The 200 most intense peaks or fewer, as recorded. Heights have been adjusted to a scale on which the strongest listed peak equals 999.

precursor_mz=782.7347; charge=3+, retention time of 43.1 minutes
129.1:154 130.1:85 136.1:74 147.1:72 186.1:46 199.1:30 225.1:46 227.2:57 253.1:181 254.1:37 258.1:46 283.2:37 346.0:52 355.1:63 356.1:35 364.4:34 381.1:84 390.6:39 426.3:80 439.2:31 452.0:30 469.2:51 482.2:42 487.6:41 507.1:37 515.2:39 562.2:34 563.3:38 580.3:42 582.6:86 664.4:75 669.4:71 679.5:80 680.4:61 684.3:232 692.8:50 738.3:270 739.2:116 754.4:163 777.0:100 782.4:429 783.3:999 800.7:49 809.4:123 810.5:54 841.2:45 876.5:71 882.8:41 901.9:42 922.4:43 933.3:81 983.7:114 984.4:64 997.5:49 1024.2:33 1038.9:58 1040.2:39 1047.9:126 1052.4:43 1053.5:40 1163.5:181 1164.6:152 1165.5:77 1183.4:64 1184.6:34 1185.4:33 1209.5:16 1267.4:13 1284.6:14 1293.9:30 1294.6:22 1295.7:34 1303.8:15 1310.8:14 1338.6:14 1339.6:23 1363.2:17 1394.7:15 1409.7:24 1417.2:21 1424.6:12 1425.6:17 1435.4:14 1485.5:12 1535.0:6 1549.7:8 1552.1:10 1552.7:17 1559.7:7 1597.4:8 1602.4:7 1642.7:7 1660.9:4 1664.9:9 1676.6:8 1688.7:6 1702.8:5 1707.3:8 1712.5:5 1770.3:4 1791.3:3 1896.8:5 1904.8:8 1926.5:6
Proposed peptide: DHQTLSIQEMPEKAPAGQLPR 99%
Molecular formula: C100H164N30O33S
Theoretical neutral mass: 2345.1798 Da
Intensity explained: 30%
Bonds covered: 10 of 20
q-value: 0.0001
Neutral mass: 2345.182 Da
Ion assignments: 225.1 is a2; 253.1 is b2; 381.1 is b3; 482.2 is b4; 582.6 is y11++; 738.3 is y7; 739.2 is y7 isotope; 809.4 is y8; 810.5 is y8 isotope; 876.5 is y16++; 933.3 is y17++; 983.7 is y18++; 1047.9 is y19++; 1052.4 is b9; 1163.5 is y11; 1164.6 is y11 isotope; 1183.4 is b10; 1184.6 is b10 isotope; 1294.6 is y12; 1409.7 is b12; 1664.9 is y15; 1688.7 is b15-NH3

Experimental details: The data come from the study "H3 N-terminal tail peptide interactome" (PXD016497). Sampled organism(s): Xenopus laevis. Recorded for this sample: material: egg extract; extract: biotinylated H3.3 N-terminal tail peptide pull-down, streptavidin beads. Protein digestion was performed with trypsin. Instrument used: Orbitrap Fusion. Fragmentation used: HCD. Fragment m/z values are accurate only to about 0.5.